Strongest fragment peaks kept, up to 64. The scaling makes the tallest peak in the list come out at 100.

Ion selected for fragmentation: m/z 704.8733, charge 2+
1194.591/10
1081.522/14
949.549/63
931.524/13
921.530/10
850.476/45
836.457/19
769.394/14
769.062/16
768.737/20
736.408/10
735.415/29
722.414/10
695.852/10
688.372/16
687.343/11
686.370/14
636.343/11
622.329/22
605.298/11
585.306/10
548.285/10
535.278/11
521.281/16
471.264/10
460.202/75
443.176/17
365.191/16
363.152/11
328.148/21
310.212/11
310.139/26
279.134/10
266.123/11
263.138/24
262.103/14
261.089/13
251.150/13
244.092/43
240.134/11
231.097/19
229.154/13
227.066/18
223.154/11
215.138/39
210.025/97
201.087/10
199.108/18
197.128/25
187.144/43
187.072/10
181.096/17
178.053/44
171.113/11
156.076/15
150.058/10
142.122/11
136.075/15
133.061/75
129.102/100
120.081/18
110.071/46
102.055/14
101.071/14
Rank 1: ITLTGVHQVPTEN
Reliability: very high
Elemental formula: C61H101N17O21 | Calculated mass: 1407.7358 Da | Error: -2.7 ppm | Explained intensity: 45% | Cleavages seen: 8 of 12 | Protein's organism: Homo sapiens | Observed mass: 1407.732 Da | Residues the ladder does not order: I1-T2, T4-H7
Fragment assignments: 101.071 (immonium Q), 102.055 (immonium E), 110.071 (immonium H), 133.061 (y1), 187.144 (a2), 197.128 (b2-H2O), 215.138 (b2), 244.092 (y2-H2O), 262.103 (y2), 310.139 (int(PTE-H2O)), 310.212 (b3-H2O), 328.148 (int(PTE)), 363.152 (y3), 365.191 (int(VHQ)), 443.176 (y4-NH3), 460.202 (y4), 722.414 (b7), 850.476 (b8), 931.524 (b9-H2O), 949.549 (b9), 1081.522 (y10), 1194.591 (y11)

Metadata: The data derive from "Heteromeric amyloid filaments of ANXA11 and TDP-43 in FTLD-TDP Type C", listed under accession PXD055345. Species: Homo sapiens. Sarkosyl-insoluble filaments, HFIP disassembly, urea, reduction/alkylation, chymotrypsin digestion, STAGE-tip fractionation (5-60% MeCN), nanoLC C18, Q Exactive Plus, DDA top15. Enzyme: chymotrypsin. Mass spectrometer: Q Exactive Plus. Fragmentation method: HCD.